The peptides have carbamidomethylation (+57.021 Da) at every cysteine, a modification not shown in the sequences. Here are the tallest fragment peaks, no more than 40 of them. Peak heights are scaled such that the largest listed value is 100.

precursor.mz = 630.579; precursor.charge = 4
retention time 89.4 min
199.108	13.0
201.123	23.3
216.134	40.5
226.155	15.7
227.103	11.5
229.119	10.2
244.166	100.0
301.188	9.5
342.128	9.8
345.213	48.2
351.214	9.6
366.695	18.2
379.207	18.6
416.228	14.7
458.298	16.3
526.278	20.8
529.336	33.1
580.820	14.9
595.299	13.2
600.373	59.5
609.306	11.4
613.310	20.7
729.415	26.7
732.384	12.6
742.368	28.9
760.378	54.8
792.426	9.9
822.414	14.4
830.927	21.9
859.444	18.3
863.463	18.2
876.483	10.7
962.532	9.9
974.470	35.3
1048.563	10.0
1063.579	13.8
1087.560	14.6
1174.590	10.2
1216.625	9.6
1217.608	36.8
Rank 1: AGLHFSFVDLSKPEN(+0.98)FEAAITPK
Estimated confidence: 95%
Mods: deamidation on N15
Molecular formula: C117H175N27O35
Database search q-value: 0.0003
Protein match: Cys/Met metabolism PLP-dependent enzyme (MXAN_2035, Q1DAQ9)
Protein positions: 112-134
Species: Myxococcus xanthus
Precursor neutral mass: 2518.287 Da
Fragment ions:
  199.11 internal TP
  201.12 internal LS
  216.13 internal SK
  226.16 y2-H2O
  227.10 internal PE
  229.12 internal DL
  244.17 y2
  342.13 internal PEN(+0.98)
  345.21 y3
  351.21 a4
  379.21 b4
  458.30 y4
  526.28 b5
  529.34 y5
  595.30 b6-H2O
  600.37 y6
  609.31 y11^2
  613.31 b6
  729.42 y7
  732.38 a7
  742.37 b7-H2O
  760.38 b7
  822.41 b15^2
  830.93 y15^2
  859.44 b8
  876.48 y8
  974.47 b9
  1087.56 b10
  1174.59 b11
  1217.61 y11

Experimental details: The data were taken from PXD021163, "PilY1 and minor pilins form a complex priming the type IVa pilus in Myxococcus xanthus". organism=Myxococcus xanthus DK 1622. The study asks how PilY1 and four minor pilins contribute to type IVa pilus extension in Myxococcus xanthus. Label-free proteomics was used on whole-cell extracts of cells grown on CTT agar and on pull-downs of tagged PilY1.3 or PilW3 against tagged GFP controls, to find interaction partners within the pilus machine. Conditions of this sample: strain: DK1622 derivative. The peptides result from digestion with trypsin. Acquisition was done on Q Exactive.